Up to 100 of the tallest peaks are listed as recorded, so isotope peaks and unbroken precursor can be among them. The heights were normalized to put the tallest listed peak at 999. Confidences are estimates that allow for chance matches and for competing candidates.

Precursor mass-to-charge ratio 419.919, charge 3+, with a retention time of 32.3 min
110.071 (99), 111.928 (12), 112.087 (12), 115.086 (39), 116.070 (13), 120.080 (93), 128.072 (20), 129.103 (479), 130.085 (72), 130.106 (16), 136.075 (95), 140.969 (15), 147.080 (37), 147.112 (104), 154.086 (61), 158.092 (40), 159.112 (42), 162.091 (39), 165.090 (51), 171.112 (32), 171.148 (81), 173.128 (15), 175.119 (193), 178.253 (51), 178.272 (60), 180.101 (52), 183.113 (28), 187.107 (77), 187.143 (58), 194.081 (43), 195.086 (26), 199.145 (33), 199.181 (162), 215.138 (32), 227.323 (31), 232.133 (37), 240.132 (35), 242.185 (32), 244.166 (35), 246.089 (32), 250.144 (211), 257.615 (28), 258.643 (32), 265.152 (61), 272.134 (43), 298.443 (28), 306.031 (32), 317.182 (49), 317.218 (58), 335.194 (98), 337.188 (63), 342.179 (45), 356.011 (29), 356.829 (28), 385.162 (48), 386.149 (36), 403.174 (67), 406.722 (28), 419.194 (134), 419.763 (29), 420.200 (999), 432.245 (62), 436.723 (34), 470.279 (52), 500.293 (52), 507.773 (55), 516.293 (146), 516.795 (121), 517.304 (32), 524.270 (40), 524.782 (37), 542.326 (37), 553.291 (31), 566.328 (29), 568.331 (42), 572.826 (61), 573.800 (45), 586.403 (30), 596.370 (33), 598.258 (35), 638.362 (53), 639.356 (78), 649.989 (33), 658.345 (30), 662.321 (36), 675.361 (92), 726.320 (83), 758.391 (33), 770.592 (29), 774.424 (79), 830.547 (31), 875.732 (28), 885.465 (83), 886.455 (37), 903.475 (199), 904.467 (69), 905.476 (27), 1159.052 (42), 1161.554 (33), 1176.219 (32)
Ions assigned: 129.103 (y1-H2O+), 130.085 (y1-NH3+), 130.106 (y1-H2O+ iso1), 147.112 (y1+), 159.112 (y3++), 199.181 (a2+), 242.185 (y2-H2O+), 317.218 (y3+), 432.245 (y4+), 507.773 (y9-NH3++), 516.293 (y9++), 516.795 (y9++ iso1), 542.326 (y5-H2O+), 572.826 (y10++), 658.345 (y6-NH3+), 675.361 (y6+), 774.424 (y7+), 885.465 (y8-H2O+), 886.455 (y8-NH3+), 903.475 (y8+)
ID: IIKEVDKDGLK
Confidence: 0.99
PTMs: none; Formula: C56H100N14O18; Monoisotopic mass: 1256.7340 Da; Explained intensity: 29%; Bonds covered: 8 of 10; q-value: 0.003; Measured neutral mass: 1256.735 Da

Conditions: The sample was sourced from Homo sapiens. The sample: clinical group: acute myeloid leukemia; extract: HLA-bound peptides (immunoprecipitation). The workflow contained no protease digestion step. Fragmented by HCD.